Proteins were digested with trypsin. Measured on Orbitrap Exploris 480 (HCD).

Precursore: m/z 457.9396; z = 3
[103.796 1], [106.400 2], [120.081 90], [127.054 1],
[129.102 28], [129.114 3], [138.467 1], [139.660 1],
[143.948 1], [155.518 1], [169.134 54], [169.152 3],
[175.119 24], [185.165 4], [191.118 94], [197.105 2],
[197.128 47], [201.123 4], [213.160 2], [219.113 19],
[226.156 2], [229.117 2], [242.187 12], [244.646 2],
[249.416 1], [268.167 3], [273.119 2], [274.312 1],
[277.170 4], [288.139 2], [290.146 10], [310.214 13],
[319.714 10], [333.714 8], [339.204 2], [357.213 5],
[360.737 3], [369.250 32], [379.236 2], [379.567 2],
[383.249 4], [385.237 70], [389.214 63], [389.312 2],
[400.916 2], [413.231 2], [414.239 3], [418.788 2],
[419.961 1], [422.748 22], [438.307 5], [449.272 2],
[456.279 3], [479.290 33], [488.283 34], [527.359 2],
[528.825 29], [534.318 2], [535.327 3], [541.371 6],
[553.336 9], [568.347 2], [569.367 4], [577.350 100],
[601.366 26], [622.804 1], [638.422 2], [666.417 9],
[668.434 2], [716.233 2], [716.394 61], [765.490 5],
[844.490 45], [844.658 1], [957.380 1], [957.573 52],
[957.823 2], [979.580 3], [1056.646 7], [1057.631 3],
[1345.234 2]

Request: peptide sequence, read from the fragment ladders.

The neutral mass is 1370.797 Da for the 3+ precursor at m/z 457.9396.

y ladder (C-terminus first), start = water + proton (19.018):
y1 175.119: +156.101 = R
y2 290.146: +115.027 = D
y3 389.214: +99.068 = V
y4 488.283: +99.069 = V
y5 601.366: +113.083 = L/I
y6 716.394: +115.028 = D
y7 844.490: +128.096 = K
y8 957.573: +113.083 = L/I
y9 1056.646: +99.073 = V
MH+ minus the last y ion: 315.16 = a stretch of undetermined residues

Sequence with mass gaps: [315.16]VLKDLVVDR. Read L as L or I.

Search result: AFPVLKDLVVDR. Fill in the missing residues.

The gap of 315.16 is AFP, calculated 315.158.
Whole peptide: calculated 1370.792 Da, measured 1370.797.

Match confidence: secure
Fragment matches:
175.119: y(1)
290.146: y(2)
389.214: y(3)
488.283: y(4)
244.646: y(4) 2+
601.366: y(5)
716.394: y(6)
844.490: y(7)
422.748: y(7) 2+
957.573: y(8)
479.290: y(8) 2+
1056.646: y(9)
528.825: y(9) 2+
577.350: y(10) 2+
385.237: y(10) 3+
219.113: b(2)
273.119: y(2)-NH3
414.239: y(7)-NH3 2+
568.347: y(10)-H2O 2+
191.118: a(2)
169.134: PV-CO internal
185.165: VL-CO internal
197.128: PV internal
201.123: DL-CO internal
213.160: VL internal
229.117: DL internal
242.187: LK internal
310.214: PVL internal
357.213: LKD internal
438.307: PVLK internal
456.279: VLKD internal
553.336: PVLKD internal
666.417: PVLKDL internal
120.081: imm(F)
129.114: imm(R)